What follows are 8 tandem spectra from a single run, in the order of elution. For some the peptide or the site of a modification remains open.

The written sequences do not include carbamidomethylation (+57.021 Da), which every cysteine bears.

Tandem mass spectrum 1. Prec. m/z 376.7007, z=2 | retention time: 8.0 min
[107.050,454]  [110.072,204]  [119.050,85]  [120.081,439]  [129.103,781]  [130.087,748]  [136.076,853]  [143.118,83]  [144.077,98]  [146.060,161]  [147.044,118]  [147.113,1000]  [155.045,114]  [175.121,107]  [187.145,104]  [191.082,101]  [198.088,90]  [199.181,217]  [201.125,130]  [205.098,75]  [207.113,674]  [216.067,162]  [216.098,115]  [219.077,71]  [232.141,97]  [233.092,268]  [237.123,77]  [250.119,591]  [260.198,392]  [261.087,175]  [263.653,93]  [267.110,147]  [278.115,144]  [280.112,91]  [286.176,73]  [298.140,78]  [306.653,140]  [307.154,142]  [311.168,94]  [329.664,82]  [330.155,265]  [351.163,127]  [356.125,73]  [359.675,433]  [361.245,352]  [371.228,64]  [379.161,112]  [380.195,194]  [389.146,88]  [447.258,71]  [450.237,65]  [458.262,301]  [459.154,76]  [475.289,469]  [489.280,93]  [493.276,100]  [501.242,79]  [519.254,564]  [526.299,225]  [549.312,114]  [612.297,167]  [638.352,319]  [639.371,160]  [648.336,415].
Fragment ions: none
Plausible peptides: unassigned
Neutral mass: 751.387 Da

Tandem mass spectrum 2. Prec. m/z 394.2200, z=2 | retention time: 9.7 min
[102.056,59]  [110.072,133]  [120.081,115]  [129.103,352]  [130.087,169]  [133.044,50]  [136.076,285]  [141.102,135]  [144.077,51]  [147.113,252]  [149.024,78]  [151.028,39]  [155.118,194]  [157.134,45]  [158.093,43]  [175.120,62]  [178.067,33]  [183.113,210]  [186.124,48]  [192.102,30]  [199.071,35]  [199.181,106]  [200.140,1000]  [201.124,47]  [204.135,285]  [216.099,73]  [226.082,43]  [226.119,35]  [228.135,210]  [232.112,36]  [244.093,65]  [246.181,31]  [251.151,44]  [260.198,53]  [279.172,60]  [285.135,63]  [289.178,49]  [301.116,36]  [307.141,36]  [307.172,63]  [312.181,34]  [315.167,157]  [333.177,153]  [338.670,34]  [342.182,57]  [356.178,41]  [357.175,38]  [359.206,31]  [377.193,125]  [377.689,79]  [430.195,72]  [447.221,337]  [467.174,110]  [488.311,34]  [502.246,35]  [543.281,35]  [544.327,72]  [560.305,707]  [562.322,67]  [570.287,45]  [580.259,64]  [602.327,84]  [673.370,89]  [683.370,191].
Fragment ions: 147.113 [y1], 204.135 [y2], 333.177 [y3], 447.221 [y4], 560.305 [y5], 228.135 [b2], 129.103 [y1-H2O], 130.087 [y1-NH3], 186.124 [y2-H2O], 315.167 [y3-H2O], 430.195 [y4-NH3], 543.281 [y5-NH3], 200.140 [a2], 216.099 [int(NE-CO)], 226.082 [int(NE-H2O)], 244.093 [int(NE)], 301.116 [int(NEG)], 357.175 [int(INE)], 102.056 [imm E]
Plausible peptides: {"NIINEGK": "90%"}
Mods: none
Formula: C33H58N10O12
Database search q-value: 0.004
Neutral mass: 786.425 Da

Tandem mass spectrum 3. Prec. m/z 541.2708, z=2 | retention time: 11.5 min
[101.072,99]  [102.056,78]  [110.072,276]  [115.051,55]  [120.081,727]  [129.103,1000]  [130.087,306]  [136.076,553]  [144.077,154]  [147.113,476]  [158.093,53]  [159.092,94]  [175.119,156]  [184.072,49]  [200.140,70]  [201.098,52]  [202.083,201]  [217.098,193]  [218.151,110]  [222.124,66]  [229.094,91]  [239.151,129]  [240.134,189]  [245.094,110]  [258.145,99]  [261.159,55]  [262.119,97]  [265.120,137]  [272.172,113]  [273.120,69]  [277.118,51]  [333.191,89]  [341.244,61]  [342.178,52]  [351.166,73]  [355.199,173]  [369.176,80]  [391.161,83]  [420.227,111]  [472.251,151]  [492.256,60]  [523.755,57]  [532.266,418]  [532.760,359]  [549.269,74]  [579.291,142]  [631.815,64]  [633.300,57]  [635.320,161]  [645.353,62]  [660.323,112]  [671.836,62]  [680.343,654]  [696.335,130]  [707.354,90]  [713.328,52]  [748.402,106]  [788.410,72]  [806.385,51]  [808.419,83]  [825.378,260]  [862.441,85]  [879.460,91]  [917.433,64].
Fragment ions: 147.113 [y1], 333.191 [y2], 420.227 [y3], 549.269 [y4], 696.335 [y5], 825.378 [y6], 129.103 [y1-H2O], 130.087 [y1-NH3], 239.151 [b2-H2O], 240.134 [b2-NH3], 369.176 [b3-NH3], 101.072 [a1], 532.266 [parent-H2O 2+], 532.760 [parent-NH3 2+], 102.056 [imm E], 120.081 [imm F], 159.092 [imm W]
Plausible peptides: {"QKEFESWK": "95%"}
Mods: none
Formula: C50H72N12O15
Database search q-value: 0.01
Neutral mass: 1080.527 Da

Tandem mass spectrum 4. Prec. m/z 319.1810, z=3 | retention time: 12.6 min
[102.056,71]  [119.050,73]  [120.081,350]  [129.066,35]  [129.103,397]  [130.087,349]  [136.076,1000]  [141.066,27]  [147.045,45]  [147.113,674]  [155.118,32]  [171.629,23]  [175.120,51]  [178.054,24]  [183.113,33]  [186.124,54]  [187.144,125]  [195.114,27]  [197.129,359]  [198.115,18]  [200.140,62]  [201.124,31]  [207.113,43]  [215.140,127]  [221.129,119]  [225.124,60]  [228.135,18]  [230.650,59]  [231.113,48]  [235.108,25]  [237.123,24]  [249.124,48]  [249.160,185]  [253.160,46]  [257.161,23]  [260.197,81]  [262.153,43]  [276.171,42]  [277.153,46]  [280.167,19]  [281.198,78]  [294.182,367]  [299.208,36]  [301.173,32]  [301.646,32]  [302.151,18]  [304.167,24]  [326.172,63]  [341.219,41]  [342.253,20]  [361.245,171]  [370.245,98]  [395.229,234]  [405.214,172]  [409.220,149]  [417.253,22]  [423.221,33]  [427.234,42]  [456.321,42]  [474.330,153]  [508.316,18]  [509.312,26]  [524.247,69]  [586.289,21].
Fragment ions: 147.113 [y1], 294.182 [y2], 423.221 [y3], 586.289 [y4], 186.124 [b2], 299.208 [b3], 370.245 [b4], 405.214 [b7 2+], 129.103 [y1-H2O], 130.087 [y1-NH3], 276.171 [y2-H2O], 277.153 [y2-NH3], 281.198 [b3-H2O], 342.253 [a4], 207.113 [int(AY-CO)], 235.108 [int(AY)], 102.056 [imm E], 120.081 [imm F], 136.076 [imm Y]
Plausible peptides: {"GKLAYEFK": "90%"}
Mods: none
Formula: C46H70N10O12
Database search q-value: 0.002
Neutral mass: 954.521 Da

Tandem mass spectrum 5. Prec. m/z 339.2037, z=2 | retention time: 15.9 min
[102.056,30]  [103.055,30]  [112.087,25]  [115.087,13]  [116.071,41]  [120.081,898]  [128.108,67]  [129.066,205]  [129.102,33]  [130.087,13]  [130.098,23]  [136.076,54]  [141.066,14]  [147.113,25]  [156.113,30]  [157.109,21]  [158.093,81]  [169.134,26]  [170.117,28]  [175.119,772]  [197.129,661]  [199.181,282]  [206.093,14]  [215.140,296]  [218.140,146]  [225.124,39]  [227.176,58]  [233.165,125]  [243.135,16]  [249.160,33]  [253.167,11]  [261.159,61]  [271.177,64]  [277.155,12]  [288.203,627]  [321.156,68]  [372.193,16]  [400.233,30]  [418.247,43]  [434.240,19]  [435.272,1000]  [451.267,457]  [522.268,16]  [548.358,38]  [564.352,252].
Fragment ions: none
Plausible peptides: unknown
Neutral mass: 676.393 Da

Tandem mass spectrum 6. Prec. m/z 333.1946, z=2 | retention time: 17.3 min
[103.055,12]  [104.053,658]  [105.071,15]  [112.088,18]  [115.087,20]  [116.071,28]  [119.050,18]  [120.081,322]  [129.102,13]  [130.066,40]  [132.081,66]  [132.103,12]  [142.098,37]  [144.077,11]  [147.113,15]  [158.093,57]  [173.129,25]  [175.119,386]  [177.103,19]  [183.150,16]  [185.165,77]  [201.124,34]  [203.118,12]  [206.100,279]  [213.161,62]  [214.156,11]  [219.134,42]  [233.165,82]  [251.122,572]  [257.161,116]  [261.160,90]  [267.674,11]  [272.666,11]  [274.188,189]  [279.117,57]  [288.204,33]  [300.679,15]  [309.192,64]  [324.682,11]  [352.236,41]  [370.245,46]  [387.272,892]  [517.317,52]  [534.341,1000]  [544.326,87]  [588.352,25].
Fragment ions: none
Plausible peptides: unknown
Neutral mass: 664.375 Da

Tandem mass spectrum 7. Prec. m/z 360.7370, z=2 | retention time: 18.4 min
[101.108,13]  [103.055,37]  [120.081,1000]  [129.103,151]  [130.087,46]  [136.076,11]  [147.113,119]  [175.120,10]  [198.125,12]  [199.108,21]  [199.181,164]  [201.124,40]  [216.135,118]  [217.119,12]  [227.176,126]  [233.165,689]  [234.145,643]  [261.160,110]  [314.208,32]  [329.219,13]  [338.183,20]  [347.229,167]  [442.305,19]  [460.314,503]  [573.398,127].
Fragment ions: none
Plausible peptides: none found
Neutral mass: 719.459 Da

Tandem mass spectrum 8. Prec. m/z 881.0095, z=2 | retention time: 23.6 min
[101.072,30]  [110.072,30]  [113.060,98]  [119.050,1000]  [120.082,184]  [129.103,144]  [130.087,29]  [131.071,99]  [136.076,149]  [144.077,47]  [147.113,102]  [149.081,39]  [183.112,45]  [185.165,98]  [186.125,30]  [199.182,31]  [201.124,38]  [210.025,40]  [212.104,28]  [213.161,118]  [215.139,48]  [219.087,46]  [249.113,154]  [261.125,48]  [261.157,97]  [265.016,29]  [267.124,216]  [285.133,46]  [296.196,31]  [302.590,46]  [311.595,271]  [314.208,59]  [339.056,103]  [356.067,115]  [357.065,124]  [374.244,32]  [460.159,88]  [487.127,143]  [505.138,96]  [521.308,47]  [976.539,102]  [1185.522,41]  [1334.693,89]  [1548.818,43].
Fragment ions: 147.113 [y1], 261.157 [y2], 374.244 [y3], 521.308 [y4], 976.539 [y8], 1334.693 [y11], 213.161 [b2], 314.208 [b3], 129.103 [y1-H2O], 130.087 [y1-NH3], 296.196 [b3-H2O], 185.165 [a2], 120.082 [imm F]
Plausible peptides: {"VITLMNILNDIFINK": "90%"}
Mods: none
Formula: C81H137N19O22S
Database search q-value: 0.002
Neutral mass: 1760.004 Da

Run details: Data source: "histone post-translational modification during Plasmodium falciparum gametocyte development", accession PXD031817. The sample analysed here came from Plasmodium falciparum 3D7. The study characterizes histone post-translational modifications in Plasmodium falciparum gametocytes across development. Histones were extracted from early (day 4, stage II), middle (day 8, stage III-IV) and late (day 12, stage V) gametocytes and analysed by mass spectrometry. enzyme=trypsin. What were the spectra measured on? Q Exactive Plus.